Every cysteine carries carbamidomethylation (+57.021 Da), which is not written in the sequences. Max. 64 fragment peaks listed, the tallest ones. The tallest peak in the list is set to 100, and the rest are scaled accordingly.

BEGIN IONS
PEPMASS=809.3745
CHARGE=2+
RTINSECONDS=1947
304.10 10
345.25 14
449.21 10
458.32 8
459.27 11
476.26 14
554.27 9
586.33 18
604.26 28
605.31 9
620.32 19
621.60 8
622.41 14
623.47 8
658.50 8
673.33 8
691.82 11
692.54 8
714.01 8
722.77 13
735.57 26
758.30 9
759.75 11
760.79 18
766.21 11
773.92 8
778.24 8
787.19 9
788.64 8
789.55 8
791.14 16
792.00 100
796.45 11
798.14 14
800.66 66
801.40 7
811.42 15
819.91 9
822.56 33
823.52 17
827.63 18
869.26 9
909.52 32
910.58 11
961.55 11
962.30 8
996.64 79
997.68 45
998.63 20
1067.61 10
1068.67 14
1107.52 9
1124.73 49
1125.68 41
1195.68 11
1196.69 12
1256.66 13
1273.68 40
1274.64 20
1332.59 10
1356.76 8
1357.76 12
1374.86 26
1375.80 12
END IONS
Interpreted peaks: y3 = 345.25, y5 = 620.32, y6 = 735.57, y7 = 822.56, y8 = 909.52, y9 = 996.64, y10 = 1067.61, y11 = 1124.73, y12 = 1195.68, y14++ = 722.77, y15++ = 766.21, b7 = 622.41, b9 = 796.45, b13 = 1273.68, b14 = 1374.86, b5-H2O = 476.26, b8-NH3 = 692.54, b13-NH3 = 1256.66, b14-H2O = 1356.76, b14-NH3 = 1357.76, parent-H2O++ = 800.66, y7 13C = 823.52, y8 13C = 910.58, y9 13C = 997.68, y11 13C = 1125.68, b13 13C = 1274.64, b14 13C = 1375.80
Candidates:
1. SSFTAGASSSDFQTPK (confidence 0.99)
Mods: none | Mass error: +1.6 ppm | Share of listed intensity explained: 56% | Cleavages seen: 12 of 15 | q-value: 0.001 | Neutral mass: 1616.734 Da | Residues whose order the peaks leave open: F3-T4, F12-Q13, P15-K16

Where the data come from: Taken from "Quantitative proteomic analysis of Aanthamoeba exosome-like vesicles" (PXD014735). The sample derives from Acanthamoeba castellanii. Recorded for this sample: strain: ATCC 30010; material: extracellular vesicles from culture supernatant; medium: PYG medium (proteose peptone yeast extract glucose); extract: exosome-like vesicle protein, trypsin digest, desalted. For digestion, trypsin was used. Instrument: LTQ Orbitrap; fragmentation: CID. Low-resolution MS/MS; allow 0.5 m/z on fragment masses.